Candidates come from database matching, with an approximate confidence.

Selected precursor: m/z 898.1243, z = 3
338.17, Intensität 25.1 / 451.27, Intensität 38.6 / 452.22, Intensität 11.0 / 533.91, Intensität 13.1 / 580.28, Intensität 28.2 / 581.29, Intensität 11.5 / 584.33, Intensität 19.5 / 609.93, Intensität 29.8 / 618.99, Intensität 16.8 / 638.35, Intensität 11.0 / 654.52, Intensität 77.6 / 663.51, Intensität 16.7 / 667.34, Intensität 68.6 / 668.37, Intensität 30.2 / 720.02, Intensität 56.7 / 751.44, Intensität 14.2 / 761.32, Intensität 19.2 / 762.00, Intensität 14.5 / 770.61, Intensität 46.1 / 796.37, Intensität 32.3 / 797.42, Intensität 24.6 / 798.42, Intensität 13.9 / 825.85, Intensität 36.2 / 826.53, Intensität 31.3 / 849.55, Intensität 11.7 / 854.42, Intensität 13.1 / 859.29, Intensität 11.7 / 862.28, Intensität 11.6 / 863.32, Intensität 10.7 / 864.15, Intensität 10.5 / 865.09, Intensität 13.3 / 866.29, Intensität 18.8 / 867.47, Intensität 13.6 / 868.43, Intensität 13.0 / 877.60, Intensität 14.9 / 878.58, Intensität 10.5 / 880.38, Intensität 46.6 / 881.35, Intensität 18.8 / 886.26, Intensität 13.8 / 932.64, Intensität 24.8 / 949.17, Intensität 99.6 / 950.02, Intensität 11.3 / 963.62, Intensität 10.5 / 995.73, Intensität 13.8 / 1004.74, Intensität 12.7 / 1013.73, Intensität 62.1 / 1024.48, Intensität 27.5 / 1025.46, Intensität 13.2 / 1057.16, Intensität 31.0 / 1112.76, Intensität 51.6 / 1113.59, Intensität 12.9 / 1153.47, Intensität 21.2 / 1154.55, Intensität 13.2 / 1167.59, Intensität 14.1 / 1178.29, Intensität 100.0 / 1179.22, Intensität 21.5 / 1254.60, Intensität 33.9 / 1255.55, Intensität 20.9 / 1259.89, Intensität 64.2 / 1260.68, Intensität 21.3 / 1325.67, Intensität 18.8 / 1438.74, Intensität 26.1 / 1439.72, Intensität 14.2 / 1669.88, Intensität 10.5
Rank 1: (+304.21)-YAVLDEATSALTEEVESELYR
Conf.: 99%
PTMs: a TMTpro tag on the N-terminus; Share of listed intensity explained: 68%; Cleavages seen: 14 of 20; From protein: Lysosomal cobalamin transporter ABCD4 (ABCD4, O14678); Organism: Homo sapiens; Measured neutral mass: 2691.351 Da; Residues whose order the peaks leave open: Y1-V3, D5-E6, S9-A10, L11-T12, E14-V15
Labelled peaks:
338.17, Intensität 25.1 y2+ / 451.27, Intensität 38.6 y3+ / 452.22, Intensität 11.0 y3+ isotope / 533.91, Intensität 13.1 b7++ / 580.28, Intensität 28.2 y4+ / 581.29, Intensität 11.5 y4+ isotope / 584.33, Intensität 19.5 b8++ / 609.93, Intensität 29.8 unknown / 618.99, Intensität 16.8 unknown / 638.35, Intensität 11.0 b3+ / 654.52, Intensität 77.6 b10-H2O++ / 663.51, Intensität 16.7 b10++ / 667.34, Intensität 68.6 y5+ / 668.37, Intensität 30.2 y5+ isotope / 720.02, Intensität 56.7 y12++ or b11++ / 751.44, Intensität 14.2 b4+ / 761.32, Intensität 19.2 unknown / 762.00, Intensität 14.5 unknown / 770.61, Intensität 46.1 b12++ / 796.37, Intensität 32.3 y6+ / 797.42, Intensität 24.6 unknown / 798.42, Intensität 13.9 unknown / 825.85, Intensität 36.2 b13-H2O++ / 826.53, Intensität 31.3 unknown / 849.55, Intensität 11.7 y15++ / 854.42, Intensität 13.1 unknown / 859.29, Intensität 11.7 unknown / 862.28, Intensität 11.6 unknown / 863.32, Intensität 10.7 unknown / 864.15, Intensität 10.5 unknown / 865.09, Intensität 13.3 unknown / 866.29, Intensität 18.8 unknown / 867.47, Intensität 13.6 unknown / 868.43, Intensität 13.0 unknown / 877.60, Intensität 14.9 unknown / 878.58, Intensität 10.5 unknown / 880.38, Intensität 46.6 unknown / 881.35, Intensität 18.8 unknown / 886.26, Intensität 13.8 unknown / 932.64, Intensität 24.8 unknown / 949.17, Intensität 99.6 b15++ / 950.02, Intensität 11.3 unknown / 963.62, Intensität 10.5 unknown / 995.73, Intensität 13.8 unknown / 1004.74, Intensität 12.7 b16-H2O++ / 1013.73, Intensität 62.1 b16++ / 1024.48, Intensität 27.5 y8+ / 1025.46, Intensität 13.2 y8+ isotope / 1057.16, Intensität 31.0 b17++ / 1112.76, Intensität 51.6 b18-H2O++ or y20++ / 1113.59, Intensität 12.9 unknown / 1153.47, Intensität 21.2 y9+ / 1154.55, Intensität 13.2 y9+ isotope / 1167.59, Intensität 14.1 b8+ / 1178.29, Intensität 100.0 b19++ / 1179.22, Intensität 21.5 unknown / 1254.60, Intensität 33.9 y10+ or b9+ / 1255.55, Intensität 20.9 unknown / 1259.89, Intensität 64.2 b20++ / 1260.68, Intensität 21.3 unknown / 1325.67, Intensität 18.8 b10+ / 1438.74, Intensität 26.1 y12+ or b11+ / 1439.72, Intensität 14.2 unknown / 1669.88, Intensität 10.5 unknown

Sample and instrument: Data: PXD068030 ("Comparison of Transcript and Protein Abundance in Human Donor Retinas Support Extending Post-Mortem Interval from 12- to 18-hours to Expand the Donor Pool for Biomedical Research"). The analysed material came from Homo sapiens. The proteins underwent trypsin digestion. Instrument: Orbitrap Eclipse, CID. Fragment tolerance: 0.5 m/z.